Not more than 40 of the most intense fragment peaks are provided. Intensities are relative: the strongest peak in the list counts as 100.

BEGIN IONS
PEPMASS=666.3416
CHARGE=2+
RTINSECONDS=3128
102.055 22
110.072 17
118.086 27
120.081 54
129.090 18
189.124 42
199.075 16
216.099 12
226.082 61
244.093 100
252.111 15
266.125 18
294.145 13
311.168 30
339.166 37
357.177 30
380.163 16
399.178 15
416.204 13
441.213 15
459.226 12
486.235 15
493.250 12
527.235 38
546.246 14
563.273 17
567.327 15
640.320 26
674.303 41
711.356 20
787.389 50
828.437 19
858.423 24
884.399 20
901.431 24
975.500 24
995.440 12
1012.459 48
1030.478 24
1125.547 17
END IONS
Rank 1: ENLFFNHQLAV (very high, 99%)
Elemental formula: C62H90N16O17
Monoisotopic mass: 1330.6670 Da
Precursor error: +1.2 ppm
Share of listed intensity explained: 68%
Cleavages seen: 7 of 10
Neutral mass: 1330.669 Da
Specificity: one end was not made by the enzyme
Assigned peaks: 118.086 [y1] | 189.124 [y2] | 567.327 [y5] | 828.437 [y7] | 975.500 [y8] | 244.093 [b2] | 357.177 [b3] | 1030.478 [b8] | 226.082 [b2-H2O] | 339.166 [b3-H2O] | 486.235 [b4-H2O] | 884.399 [b7-H2O] | 1012.459 [b8-H2O] | 1125.547 [b9-H2O] | 563.273 [b9-H2O++] | 102.055 [a1] | 216.099 [a2] | 252.111 [internal NH] | 266.125 [internal HQ] | 399.178 [internal FNH] | 493.250 [internal NHQL] | 527.235 [internal FNHQ] | 546.246 [internal FFNH] | 110.072 [H immonium] | 120.081 [F immonium]

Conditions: Protease for the digest: trypsin.